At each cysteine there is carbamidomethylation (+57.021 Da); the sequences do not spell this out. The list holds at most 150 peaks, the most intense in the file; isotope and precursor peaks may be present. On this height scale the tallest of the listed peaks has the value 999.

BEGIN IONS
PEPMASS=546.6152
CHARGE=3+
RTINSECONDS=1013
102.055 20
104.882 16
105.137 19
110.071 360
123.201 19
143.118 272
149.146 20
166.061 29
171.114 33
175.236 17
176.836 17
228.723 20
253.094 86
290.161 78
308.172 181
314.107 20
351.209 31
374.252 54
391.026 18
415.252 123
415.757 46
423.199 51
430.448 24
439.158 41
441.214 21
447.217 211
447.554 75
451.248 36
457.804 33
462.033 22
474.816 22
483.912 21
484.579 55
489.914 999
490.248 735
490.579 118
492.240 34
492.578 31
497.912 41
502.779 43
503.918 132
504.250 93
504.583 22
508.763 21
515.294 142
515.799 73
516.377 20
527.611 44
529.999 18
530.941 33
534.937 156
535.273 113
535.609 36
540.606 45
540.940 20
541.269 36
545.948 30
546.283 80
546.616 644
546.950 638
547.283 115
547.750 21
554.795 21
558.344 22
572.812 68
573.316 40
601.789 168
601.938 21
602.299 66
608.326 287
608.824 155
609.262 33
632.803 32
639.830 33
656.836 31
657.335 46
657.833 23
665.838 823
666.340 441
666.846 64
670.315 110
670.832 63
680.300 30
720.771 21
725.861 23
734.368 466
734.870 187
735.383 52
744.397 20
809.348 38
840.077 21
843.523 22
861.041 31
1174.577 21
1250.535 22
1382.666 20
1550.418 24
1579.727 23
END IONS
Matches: {"GIHDADAEARVEARK": "99%"}
Molecular formula: C67H112N24O24
Calculated monoisotopic mass: 1636.8281 Da
Precursor error: -2.7 ppm
Explained intensity: 76%
Backbone bonds with an ion: 9 of 14
From protein: CLIP-associating protein 2 (CLASP2, O75122)
Residues: 262-276
Neutral mass: 1636.824 Da
Assignments: imm E = 102.055; imm H = 110.071; a2 = 143.118; b2 = 171.114; internal HD = 253.094; b3-H2O = 290.161; b3 = 308.172; y3 = 374.252; y7(2+) = 415.252; y7(2+) M+1 = 415.757; b4 = 423.199; internal HDAD = 439.158; y13(3+) = 489.914; y13(3+) M+1 = 490.248; y13(3+) M+2 = 490.579; y9(2+) = 515.294; y9(2+) M+1 = 515.799; y14(3+) = 527.611; p-H2O(3+) = 540.606; p-H2O(3+) M+1 = 540.940; p(3+) = 546.616; p(3+) M+1 = 546.950; p(3+) M+2 = 547.283; y10(2+) = 572.812; y10(2+) M+1 = 573.316; y11(2+) = 608.326; y11(2+) M+1 = 608.824; b6 = 609.262; b12(2+) = 632.803; y12-H2O(2+) = 656.836; y12-H2O(2+) M+1 = 657.335; y12-H2O(2+) M+2 = 657.833; y12(2+) = 665.838; y12(2+) M+1 = 666.340; y12(2+) M+2 = 666.846; b7 = 680.300; y13-NH3(2+) = 725.861; y13(2+) = 734.368; y13(2+) M+1 = 734.870; b8 = 809.348

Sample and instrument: The origin of the sample is Homo sapiens. Digestion enzyme: trypsin. Fragmentation was carried out by HCD.